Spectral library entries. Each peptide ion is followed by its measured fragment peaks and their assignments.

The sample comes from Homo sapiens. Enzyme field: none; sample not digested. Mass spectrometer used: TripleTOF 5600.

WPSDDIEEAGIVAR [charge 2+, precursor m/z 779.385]
159.084, 232 | 201.099, 397 | 213.117, 264 | 225.108, 416 | 239.160, 304 | 245.125, 276 | 251.140, 299 | 285.116, 210
331.079, 218 | 339.184, 300 | 349.156, 332 | 362.155, 223 | 373.198, 311 | 415.149, 309 <internal-PSDD> | 444.078, 254 | 451.244, 453
454.222, 319 | 474.205, 257 | 485.225, 451 | 487.207, 258 <internal-DIEE> | 531.214, 449 | 557.306, 263 | 568.124, 561 | 586.377, 265 <y6>
615.356, 736 | 675.333, 272 | 686.324, 302 <y13^2> | 689.396, 205 | 695.337, 205 | 705.318, 275 | 707.298, 206 | 711.253, 275
715.415, 551 <y7> | 722.855, 207 | 770.375, 210 <prec-H2O^2> | 817.313, 212 | 835.394, 220 | 839.432, 214 | 843.345, 208 <b7> | 844.454, 999 <y8>
884.479, 216 | 886.449, 216 | 891.446, 243 | 896.480, 217 | 957.534, 441 <y9> | 991.465, 223 | 1011.434, 224 | 1029.648, 300
1033.380, 255 | 1037.488, 225 | 1072.548, 455 <y10> | 1127.568, 285 | 1161.525, 233 | 1202.579, 391 | 1219.582, 236 | 1274.631, 558 <y12>
1329.592, 279 | 1367.593, 326 | 1371.692, 742 <y13> | 1452.728, 249 | 1666.729, 262 | 1668.777, 209 | 1805.797, 270 | 2838.964, 330
Confidence in the match: secure

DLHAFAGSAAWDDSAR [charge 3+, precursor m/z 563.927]
110.070, 149 <H immonium> | 136.075, 126 | 159.090, 464 <W immonium> | 187.083, 113 | 213.125, 90 | 249.157, 99 | 333.180, 189 | 333.194, 173 <y3>
375.170, 148 <y6^2> | 426.701, 98 <b9-H2O^2> | 426.710, 90 | 437.198, 127 <y8-H2O^2> | 437.212, 189 <b4> | 437.222, 108 | 448.206, 241 | 448.215, 172 <y4>
448.224, 281 | 471.236, 81 <b10^2> | 556.285, 91 <a5> | 584.278, 95 <b5> | 584.290, 142 | 584.305, 85 | 655.293, 87 | 655.308, 146 <b6>
655.333, 128 | 712.326, 91 <b7> | 731.326, 260 <y14^2> | 731.346, 365 | 731.367, 253 | 749.280, 216 | 749.298, 584 | 749.314, 999
749.326, 792 <y6> | 749.345, 473 | 781.356, 298 <b8-H2O> | 781.372, 113 | 781.389, 214 | 781.408, 79 | 799.361, 134 | 799.374, 124 <b8>
799.386, 184 | 799.397, 145 | 820.330, 94 | 820.360, 375 <y7> | 824.404, 82 | 852.376, 158 | 852.388, 83 | 852.400, 305 <b9-H2O>
852.419, 167 | 852.431, 104 | 870.388, 116 | 870.402, 239 <b9> | 870.419, 296 | 913.442, 93 <a10> | 923.439, 86 <b10-H2O> | 941.417, 107
941.430, 184 | 941.443, 292 <b10> | 941.464, 411 | 941.478, 185 | 941.491, 130 | 1670.808, 81 | 1689.671, 187 | 1689.791, 134
Confidence in the match: secure